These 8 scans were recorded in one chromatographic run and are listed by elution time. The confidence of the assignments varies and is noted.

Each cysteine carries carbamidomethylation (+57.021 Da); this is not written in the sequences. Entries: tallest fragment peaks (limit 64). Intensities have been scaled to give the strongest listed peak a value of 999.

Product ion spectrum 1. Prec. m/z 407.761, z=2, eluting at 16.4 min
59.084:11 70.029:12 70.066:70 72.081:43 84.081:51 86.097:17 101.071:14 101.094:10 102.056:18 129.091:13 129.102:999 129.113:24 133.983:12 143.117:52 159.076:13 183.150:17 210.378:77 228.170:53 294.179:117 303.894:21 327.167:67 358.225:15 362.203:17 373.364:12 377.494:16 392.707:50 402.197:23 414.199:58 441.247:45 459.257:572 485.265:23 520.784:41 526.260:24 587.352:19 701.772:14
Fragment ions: nothing assigned
Proposed peptide: none found

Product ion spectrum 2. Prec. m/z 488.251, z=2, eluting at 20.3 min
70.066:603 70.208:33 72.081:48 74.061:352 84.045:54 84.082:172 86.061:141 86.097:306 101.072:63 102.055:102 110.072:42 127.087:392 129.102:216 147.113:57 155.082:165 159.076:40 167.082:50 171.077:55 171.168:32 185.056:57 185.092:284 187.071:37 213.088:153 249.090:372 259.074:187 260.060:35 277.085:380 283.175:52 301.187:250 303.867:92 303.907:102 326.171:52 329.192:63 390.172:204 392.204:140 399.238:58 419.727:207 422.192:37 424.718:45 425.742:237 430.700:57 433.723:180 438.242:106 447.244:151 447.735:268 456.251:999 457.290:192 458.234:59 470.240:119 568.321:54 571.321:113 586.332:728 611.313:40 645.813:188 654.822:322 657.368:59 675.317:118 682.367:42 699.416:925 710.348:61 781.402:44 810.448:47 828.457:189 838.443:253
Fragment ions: p-CH4SO(2+) 456.251 | y6 699.416 | y5 586.332 | immonium P 70.066 | int. PG-CO 127.087 | b2 277.085 | a2 249.090 | immonium L/I 86.097 | y3 301.187 | y1-H2O 129.102 | b3 390.172 | y4 457.290 | y7 828.457 | b2-H2O 259.074 | immonium K-NH3 84.082 | int. PG 155.082 | b2-CH4SO 213.088 | b5 675.317 | immonium E 102.055 | int. LER 399.238 | y1 147.113 | y5-H2O 568.321 | immonium E-H2O 84.045 | y3-H2O 283.175 | b3-CH4SO 326.171 | y7-H2O 810.448 | b5-CH4SO 611.313
Proposed peptide: M(+15.99)ELERPGK (almost certain, 99%)
Theoretical neutral mass: 974.4855 Da | Order taken from the database: P6-G7

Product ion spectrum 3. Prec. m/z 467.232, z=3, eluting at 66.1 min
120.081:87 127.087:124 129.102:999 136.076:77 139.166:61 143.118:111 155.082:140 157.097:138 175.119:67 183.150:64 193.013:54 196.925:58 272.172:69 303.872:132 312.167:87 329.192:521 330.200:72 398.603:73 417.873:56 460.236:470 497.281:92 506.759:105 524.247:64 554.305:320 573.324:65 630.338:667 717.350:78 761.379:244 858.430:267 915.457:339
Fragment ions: a2 129.102 | y6 630.338 | y3 329.192 | y4 460.236 | y9 915.457 | y8 858.430 | y7 761.379 | int. GP 155.082 | b2 157.097 | int. GP-CO 127.087 | y10(2+) 506.759 | y3-NH3 312.167 | y2 272.172 | y1 175.119 | y5 573.324 | b7-H2O 524.247
Proposed peptide: GVSSGPGPMGLMGPR (almost certain, 99%)
Theoretical neutral mass: 1398.6748 Da | Order taken from the database: G1-V2, S3-G5

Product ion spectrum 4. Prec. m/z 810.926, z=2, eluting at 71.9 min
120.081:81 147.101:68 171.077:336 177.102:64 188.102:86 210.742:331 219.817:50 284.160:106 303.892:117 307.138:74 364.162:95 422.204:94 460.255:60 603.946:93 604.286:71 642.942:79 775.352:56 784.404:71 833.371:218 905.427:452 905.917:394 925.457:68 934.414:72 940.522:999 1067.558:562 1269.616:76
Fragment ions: nothing assigned
Proposed peptide: unassigned

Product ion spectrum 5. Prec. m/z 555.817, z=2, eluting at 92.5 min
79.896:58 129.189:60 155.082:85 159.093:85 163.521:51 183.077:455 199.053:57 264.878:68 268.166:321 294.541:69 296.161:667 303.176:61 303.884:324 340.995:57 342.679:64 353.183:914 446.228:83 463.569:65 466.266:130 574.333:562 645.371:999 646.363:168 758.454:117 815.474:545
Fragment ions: y5 645.371 | b3 296.161 | y7 815.474 | a3 268.166 | b5 466.266
Proposed peptide: (-17.03)-QLAVAQQTLR (about even, 60%)

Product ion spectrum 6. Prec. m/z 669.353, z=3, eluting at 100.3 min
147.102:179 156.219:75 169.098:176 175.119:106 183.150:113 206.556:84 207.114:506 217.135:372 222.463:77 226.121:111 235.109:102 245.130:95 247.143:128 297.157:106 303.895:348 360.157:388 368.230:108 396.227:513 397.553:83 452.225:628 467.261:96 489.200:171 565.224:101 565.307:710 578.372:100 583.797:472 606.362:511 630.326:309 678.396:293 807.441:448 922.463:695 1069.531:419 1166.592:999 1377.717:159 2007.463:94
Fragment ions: y9 1166.592 | y4 565.307 | y7 922.463 | y3 452.225 | int. PAVGA 396.227 | a2 207.114 | y9(2+) 583.797 | y6 807.441 | y8 1069.531 | int. PFD 360.157 | int. PF-CO 217.135 | b7 630.326 | y5 678.396 | int. PA 169.098 | int. PFDE 489.200 | int. GAP 226.121 | y1 175.119 | b2 235.109 | int. PF 245.130
Proposed peptide: AYPAVGAPIPFDEILYNR (almost certain, 99%)
Theoretical neutral mass: 2005.0309 Da | Order taken from the database: A1-Y2, P3-A7, P8-I9, Y16-N17

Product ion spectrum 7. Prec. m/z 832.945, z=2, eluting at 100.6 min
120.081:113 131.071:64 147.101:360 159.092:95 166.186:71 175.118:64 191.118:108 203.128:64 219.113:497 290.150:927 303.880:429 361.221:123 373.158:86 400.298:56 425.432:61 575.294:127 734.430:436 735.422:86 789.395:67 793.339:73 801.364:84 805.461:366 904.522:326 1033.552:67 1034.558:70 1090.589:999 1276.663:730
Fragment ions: y10 1090.589 | b3 290.150 | y11 1276.663 | b2 219.113 | y6 734.430 | y7 805.461 | y8 904.522 | b5 575.294 | immonium F 120.081 | a2 191.118 | immonium W 159.092 | y9 iso1 1034.558 | y9 1033.552 | y1 175.118
Proposed peptide: AFAVWGEVAPLTFTR (almost certain, 99%)
Theoretical neutral mass: 1663.8722 Da | Order taken from the database: A1-F2, P10-T14

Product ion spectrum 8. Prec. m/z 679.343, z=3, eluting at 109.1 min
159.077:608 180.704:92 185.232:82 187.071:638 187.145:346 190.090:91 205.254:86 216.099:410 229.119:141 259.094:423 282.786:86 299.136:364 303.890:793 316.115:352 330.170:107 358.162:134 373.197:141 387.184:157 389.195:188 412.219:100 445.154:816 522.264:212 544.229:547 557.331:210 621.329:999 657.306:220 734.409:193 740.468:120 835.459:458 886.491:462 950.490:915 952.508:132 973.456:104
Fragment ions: y5 621.329 | y8 950.490 | b4 445.154 | b2 187.071 | a2 159.077 | b5 544.229 | y8-CH4SO 886.491 | y7 835.459 | int. EE 259.094 | int. SQ 216.099 | b3 316.115 | b6 657.306 | y4 522.264 | y5-CH4SO 557.331 | y6 734.409 | int. EV 229.119 | int. EEV 358.162 | int. TID 330.170 | b9 973.456
Proposed peptide: DAEEVISQTIDTIVDM(+15.99)IK (almost certain, 99%)
Theoretical neutral mass: 2035.0031 Da | Order taken from the database: D1-A2, S7-T9, D15-K18

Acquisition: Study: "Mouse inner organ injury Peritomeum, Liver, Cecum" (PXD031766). The biological source of the sample is Mus musculus. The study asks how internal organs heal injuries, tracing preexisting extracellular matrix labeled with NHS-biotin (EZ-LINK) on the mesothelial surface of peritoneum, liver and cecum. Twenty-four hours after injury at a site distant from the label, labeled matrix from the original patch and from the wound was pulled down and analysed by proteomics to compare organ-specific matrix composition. Recorded for this sample: strain: C57BL/6J; genotype: wild type; material: peritoneum; site: distant wound; treatment: surface matrix labeling with NHS-biotin and distant injury; time: 24 hours post injury; extract: streptavidin pulldown of biotin-labeled matrix. Proteolysis: trypsin. The instrument in this experiment was Q Exactive HF; ions were fragmented by HCD.